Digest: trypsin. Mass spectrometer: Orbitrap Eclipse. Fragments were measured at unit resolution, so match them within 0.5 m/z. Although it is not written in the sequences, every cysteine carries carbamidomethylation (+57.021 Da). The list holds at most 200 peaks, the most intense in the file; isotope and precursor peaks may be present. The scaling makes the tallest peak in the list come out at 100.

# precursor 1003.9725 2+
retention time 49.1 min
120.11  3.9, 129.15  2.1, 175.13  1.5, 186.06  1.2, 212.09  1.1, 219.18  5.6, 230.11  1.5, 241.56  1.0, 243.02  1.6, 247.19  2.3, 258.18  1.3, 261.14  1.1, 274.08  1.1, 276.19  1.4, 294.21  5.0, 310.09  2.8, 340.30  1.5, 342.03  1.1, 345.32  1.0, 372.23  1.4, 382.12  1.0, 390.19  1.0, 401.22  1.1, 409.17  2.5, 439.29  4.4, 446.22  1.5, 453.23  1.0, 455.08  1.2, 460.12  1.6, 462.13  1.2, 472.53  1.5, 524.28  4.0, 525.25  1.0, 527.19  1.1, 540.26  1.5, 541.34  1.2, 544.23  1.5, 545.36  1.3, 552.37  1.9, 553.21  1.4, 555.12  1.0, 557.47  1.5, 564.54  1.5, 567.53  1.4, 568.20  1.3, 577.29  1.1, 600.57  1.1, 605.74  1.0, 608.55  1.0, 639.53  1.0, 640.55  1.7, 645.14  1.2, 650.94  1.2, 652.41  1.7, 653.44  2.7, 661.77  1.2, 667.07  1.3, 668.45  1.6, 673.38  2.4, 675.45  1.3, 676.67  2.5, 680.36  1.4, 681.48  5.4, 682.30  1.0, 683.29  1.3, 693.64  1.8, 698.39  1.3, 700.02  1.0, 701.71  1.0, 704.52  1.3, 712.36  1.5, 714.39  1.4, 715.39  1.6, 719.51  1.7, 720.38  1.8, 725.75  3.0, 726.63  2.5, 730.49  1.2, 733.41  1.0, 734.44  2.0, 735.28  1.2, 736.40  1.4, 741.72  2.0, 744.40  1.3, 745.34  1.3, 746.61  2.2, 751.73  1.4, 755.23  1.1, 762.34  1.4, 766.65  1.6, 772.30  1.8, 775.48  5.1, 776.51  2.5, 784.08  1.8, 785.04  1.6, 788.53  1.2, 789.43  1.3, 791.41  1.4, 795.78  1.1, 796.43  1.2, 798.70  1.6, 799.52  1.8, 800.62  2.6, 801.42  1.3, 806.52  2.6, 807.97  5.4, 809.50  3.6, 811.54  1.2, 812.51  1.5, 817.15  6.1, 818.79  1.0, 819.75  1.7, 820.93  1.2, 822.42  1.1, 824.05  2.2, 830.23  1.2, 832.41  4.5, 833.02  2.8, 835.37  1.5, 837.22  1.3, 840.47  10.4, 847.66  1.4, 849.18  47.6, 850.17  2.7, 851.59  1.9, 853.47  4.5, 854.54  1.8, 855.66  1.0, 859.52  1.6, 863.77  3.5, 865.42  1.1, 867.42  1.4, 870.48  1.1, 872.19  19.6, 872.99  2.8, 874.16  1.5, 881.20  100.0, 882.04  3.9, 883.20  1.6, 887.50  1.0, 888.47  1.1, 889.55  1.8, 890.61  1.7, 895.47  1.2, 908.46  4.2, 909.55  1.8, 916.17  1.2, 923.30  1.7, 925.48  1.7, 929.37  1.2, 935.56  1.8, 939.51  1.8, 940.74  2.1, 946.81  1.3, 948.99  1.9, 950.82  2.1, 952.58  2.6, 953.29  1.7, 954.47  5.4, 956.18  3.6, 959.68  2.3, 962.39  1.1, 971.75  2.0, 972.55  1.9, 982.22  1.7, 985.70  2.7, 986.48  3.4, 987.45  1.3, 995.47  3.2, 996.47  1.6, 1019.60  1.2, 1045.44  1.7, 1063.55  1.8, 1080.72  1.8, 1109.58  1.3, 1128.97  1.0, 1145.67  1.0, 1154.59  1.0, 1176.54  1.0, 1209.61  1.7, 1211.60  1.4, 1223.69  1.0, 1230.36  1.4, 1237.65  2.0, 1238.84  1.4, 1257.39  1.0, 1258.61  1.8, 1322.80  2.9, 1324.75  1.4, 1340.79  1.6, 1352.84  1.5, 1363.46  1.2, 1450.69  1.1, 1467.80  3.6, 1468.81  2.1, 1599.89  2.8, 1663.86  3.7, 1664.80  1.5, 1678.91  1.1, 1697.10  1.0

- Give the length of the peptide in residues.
  17 residues.

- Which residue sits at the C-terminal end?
  Lysine, written K.

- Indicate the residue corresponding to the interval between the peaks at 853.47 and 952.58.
  The residue matching the gap of 99.11 is valine (V), residue mass 99.07.

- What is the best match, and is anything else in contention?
  VFPPDEIEQVSNKDDM(+15.99)K (99%)

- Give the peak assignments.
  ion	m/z
immonium F	120.11
y(1)-H2O	129.15
a(2)	219.18
b(2)	247.19
y(2)	294.21
y(3)	409.17
y(4)	524.28
y(4) M+1	525.25
y(14)^2	832.41
y(7)	853.47
y(7) M+1	854.54
y(15)-H2O^2	872.19
y(15)^2	881.20
y(8)	952.58
y(16)^2	954.47
y(11)	1322.80
y(14)	1663.86
y(14) M+1	1664.80

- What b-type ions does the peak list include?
  b2.